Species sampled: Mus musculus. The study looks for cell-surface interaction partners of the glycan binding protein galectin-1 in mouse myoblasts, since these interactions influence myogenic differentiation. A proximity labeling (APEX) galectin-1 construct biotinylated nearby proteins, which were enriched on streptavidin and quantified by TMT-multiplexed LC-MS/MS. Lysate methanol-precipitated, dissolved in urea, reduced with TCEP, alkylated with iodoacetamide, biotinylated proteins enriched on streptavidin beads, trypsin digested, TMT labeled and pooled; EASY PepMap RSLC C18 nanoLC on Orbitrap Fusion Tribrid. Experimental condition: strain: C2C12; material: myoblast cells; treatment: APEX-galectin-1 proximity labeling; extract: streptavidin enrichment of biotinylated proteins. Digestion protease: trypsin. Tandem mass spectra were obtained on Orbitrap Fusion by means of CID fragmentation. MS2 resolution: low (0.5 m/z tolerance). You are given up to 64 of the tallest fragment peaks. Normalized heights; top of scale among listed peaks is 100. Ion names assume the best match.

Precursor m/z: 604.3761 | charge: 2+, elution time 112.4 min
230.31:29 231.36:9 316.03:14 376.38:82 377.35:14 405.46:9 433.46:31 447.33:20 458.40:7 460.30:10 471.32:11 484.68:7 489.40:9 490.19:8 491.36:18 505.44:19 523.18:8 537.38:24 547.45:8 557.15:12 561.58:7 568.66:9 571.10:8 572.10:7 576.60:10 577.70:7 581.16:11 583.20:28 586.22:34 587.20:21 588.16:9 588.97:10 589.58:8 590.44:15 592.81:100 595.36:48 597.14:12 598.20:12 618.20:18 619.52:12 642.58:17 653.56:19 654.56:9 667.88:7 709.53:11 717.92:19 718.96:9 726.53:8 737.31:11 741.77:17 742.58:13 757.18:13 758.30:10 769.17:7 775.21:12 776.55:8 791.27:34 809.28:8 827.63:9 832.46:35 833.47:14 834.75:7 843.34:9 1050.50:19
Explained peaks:
376.38	y1 +K[+229.1629]
491.36	y2 +D
590.44	y3 +V
737.31	y4 +F
471.32	b3 +[+229.1629]-AGL
832.46	b6 +FVD
595.36	parent-H2O(2+)
377.35	y1 isotope
833.47	b6 isotope
Candidate: [+229.1629]-AGLFVDK[+229.1629], probability 85%
Modifications: a TMT 6/10/11-plex tag on the N-terminus and a TMT 6/10/11-plex tag on K7
Elemental formula: C51[13C]8H96N10[15N]2O14
Explained intensity: 23%
Source protein: Cell surface hyaluronidase (Cemip2, Q5FWI3)
Neutral mass: 1206.738 Da